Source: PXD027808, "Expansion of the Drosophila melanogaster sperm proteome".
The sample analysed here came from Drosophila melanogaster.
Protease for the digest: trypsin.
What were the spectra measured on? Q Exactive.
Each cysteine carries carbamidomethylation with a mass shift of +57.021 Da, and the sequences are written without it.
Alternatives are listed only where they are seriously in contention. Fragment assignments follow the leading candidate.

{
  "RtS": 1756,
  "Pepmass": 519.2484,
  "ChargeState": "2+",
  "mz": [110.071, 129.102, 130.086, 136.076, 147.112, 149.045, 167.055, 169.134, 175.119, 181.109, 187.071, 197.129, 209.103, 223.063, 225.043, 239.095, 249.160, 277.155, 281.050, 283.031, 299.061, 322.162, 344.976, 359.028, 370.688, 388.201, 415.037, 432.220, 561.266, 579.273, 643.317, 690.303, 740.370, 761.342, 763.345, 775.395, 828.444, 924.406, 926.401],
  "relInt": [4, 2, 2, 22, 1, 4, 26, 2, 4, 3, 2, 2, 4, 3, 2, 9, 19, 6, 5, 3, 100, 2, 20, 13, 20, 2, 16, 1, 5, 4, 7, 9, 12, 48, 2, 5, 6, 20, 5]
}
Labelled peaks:
175.119 → y_1
432.220 → y_3
561.266 → y_4
690.303 → y_5
761.342 → y_6
924.406 → y_7
277.155 → b_2
249.160 → a_2
136.076 → imm(Y)
Interpretation: IYAEEQER, firm, 99%
Molecular formula: C44H68N12O17 | Calculated monoisotopic mass: 1036.4825 Da | Share of listed intensity explained: 32% | Bonds covered: 6 of 7 | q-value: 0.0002 | From protein: Glutactin (Glt, P33438) | Protein positions: 882-889 | Taxon: Drosophila melanogaster | Neutral mass: 1036.482 Da | Residues the ladder does not order: Q6-E7